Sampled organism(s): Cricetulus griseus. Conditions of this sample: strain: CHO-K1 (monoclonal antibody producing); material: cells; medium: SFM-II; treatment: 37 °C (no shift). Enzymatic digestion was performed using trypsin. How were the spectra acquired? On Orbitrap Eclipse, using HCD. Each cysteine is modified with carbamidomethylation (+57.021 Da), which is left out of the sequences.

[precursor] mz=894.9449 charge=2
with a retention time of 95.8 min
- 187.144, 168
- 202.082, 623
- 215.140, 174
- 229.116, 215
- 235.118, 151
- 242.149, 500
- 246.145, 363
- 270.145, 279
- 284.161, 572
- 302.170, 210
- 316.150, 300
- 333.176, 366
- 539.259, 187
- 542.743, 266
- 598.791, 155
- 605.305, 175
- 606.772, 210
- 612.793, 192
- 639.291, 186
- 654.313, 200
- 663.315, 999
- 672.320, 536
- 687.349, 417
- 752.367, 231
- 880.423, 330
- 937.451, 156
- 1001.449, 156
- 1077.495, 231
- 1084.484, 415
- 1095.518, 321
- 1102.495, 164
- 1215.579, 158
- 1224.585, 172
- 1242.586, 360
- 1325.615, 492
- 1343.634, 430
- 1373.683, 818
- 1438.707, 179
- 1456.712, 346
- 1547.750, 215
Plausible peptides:
1. LQPHEFQGGTFTISNL [almost certain]
Modifications: none
Molecular formula: C81H121N21O25
Mass error: -5.0 ppm
Taxon: Cricetulus griseus
Neutral mass: 1787.875 Da
Order taken from the database: L1-Q2, P3-E5, G9-T10, N15-L16
Peak annotations: 246.145 -> y2, 333.176 -> y3, 1547.750 -> y14, 242.149 -> b2, 605.305 -> b5, 752.367 -> b6, 880.423 -> b7, 937.451 -> b8, 1095.518 -> b10, 1242.586 -> b11, 1343.634 -> b12, 672.320 -> b12²⁺, 1456.712 -> b13, 229.116 -> y2-NH3, 316.150 -> y3-NH3, 1077.495 -> b10-H2O, 539.259 -> b10-H2O²⁺, 1224.585 -> b11-H2O, 612.793 -> b11-H2O²⁺, 1325.615 -> b12-H2O, 663.315 -> b12-H2O²⁺, 1438.707 -> b13-H2O, 187.144 -> int(TI-CO), 202.082 -> int(SN), 215.140 -> int(TI), 235.118 -> int(PH), 284.161 -> int(TIS-H2O), 302.170 -> int(TIS), 639.291 -> int(PHEFQ)